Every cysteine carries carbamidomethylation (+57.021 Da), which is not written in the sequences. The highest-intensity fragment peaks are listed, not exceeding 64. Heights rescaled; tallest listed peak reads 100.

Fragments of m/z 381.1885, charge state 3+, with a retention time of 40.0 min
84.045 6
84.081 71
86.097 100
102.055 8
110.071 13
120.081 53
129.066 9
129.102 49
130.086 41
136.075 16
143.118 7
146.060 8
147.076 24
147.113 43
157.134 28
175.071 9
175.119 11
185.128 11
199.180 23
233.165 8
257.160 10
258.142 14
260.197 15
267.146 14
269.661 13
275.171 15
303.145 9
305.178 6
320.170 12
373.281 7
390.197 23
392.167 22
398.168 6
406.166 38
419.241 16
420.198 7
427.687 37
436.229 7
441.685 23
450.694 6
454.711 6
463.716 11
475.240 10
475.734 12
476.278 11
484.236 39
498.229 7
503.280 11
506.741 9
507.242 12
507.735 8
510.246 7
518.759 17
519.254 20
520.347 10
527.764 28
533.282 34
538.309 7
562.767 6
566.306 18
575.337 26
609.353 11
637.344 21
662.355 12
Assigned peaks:
147.11	y1 +K
260.20	y2 +L
476.28	y4 +ES
390.20	b3 +FIQ(+0.98)
519.25	b4 +E
129.10	y1-H2O
130.09	y1-NH3
233.17	a2
84.05	immonium E-H2O
84.08	immonium K-NH3
86.10	immonium L/I
102.06	immonium E
120.08	immonium F
Rank 1: FIQ(+0.98)EM(+15.99)ESLK, probability 50%; or FIQEM(+15.99)ESLK as its M+1 isotope, probability 15%; or SFAECSSLIK, probability 5%; or something else, probability 30%
Neutral mass: 1140.544 Da

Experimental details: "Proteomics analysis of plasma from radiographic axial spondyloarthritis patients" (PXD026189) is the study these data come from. The sample is from Homo sapiens. Plasma proteomics of biologic-naive axial spondyloarthritis patients before and during treatment with the TNF inhibitor adalimumab, sampled at baseline, day 3-5, week 2 and week 14. Patients were classified as responders or non-responders by ASAS20 at week 14 to find markers of treatment effect and response. Peptides were produced with trypsin as the protease. The data come from Q Exactive HF.